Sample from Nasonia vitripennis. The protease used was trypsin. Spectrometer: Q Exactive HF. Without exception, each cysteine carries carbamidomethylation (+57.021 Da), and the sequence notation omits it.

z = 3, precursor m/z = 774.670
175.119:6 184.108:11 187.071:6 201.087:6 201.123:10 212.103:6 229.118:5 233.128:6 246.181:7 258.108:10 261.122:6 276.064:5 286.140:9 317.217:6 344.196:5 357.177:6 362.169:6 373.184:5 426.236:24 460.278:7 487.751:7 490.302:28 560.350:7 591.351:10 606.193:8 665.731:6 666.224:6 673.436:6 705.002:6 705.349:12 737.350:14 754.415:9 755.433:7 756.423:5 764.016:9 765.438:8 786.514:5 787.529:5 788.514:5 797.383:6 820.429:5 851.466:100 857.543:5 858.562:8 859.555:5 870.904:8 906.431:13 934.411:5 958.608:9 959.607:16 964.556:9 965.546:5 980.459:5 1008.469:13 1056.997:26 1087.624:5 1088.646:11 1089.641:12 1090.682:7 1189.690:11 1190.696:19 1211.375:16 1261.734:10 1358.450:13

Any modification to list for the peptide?
Affirmative: oxidation on M3.

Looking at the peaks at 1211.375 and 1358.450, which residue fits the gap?
Observed 147.075, residue mass 147.068, matched to phenylalanine (F).

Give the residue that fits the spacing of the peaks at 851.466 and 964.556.
A residue mass of 113.084, that of leucine or isoleucine (L/I), matches the observed gap of 113.090.

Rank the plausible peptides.
#1 DCM[Oxidation]DKEDEDGFIPYTPFVK 99%

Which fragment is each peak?
246.181,y2
490.302,y4
591.351,y5
754.415,y6
851.466,y7
426.236,y7²⁺
964.556,y8
276.064,b2
666.224,b5
1211.375,b10
606.193,b10²⁺
1358.450,b11
344.196,PFV internal
362.169,PYT internal

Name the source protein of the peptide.
Myosin light chain alkali (A0A7M7HFB4), residues 128 to 146.

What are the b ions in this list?
b2, b5, b10 and b11.

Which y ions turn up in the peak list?
y2, y4, y5, y6, y7 and y8.

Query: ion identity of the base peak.
The identity of the m/z 851.466 peak is y7: the last 7 residues (PYTPFVK), charge 1+.